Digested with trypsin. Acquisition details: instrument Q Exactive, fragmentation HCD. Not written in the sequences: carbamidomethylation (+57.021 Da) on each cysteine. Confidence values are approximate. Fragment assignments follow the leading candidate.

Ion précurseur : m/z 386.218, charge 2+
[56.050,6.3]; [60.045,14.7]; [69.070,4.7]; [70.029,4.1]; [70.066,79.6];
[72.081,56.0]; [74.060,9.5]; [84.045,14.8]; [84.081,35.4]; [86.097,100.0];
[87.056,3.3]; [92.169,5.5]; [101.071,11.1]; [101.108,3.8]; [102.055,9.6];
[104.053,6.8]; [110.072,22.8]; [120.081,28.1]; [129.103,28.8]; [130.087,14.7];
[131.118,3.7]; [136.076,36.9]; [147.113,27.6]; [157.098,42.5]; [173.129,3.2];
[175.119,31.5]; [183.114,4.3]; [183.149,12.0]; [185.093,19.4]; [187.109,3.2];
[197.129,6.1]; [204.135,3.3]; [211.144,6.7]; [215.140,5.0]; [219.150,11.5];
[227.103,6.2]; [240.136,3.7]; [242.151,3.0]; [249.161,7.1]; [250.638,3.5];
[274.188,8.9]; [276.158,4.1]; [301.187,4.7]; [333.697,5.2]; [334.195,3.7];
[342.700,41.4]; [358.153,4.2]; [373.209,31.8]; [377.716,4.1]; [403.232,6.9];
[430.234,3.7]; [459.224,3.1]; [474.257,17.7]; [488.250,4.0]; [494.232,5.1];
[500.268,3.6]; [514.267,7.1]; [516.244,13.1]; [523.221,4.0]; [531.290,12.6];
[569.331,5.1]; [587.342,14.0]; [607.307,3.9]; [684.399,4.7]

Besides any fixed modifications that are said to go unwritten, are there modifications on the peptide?
None to report.

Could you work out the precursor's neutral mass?
770.421 Da, which is the difference m/z − 1.00728 multiplied by 2.

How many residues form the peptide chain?
The peptide has 7 residues.

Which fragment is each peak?
60.045 -> a1 | 70.066 -> P immonium | 74.060 -> T immonium | 84.045 -> E-18 immonium | 84.081 -> K-17 immonium | 86.097 -> L/I immonium | 101.108 -> K immonium | 102.055 -> E immonium | 129.103 -> y1-18 | 130.087 -> y1-17 | 147.113 -> y1 | 157.098 -> a2 | 183.149 -> internal PL-28 | 185.093 -> b2 | 197.129 -> internal LT-18 | 211.144 -> internal PL | 215.140 -> internal LT | 227.103 -> internal PE | 276.158 -> y2 | 333.697 -> y6-18(2+) | 342.700 -> y6(2+) | 373.209 -> y3 | 474.257 -> y4 | 569.331 -> y5-18 | 587.342 -> y5 | 607.307 -> b6-18 | 684.399 -> y6

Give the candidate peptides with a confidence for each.
SPLTPEK (confidence 99%)

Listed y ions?
y1, y2, y3, y4, y5 and y6.

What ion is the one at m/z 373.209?
Ion: y3. m/z: 373.209. Corresponds to the last 3 residues (PEK), charge 1+.

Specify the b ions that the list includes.
b2.

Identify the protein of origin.
Aldehyde oxidase 1 (Aox1, O54754), residues 1299 to 1305; it is shared, with other genes numbering 1.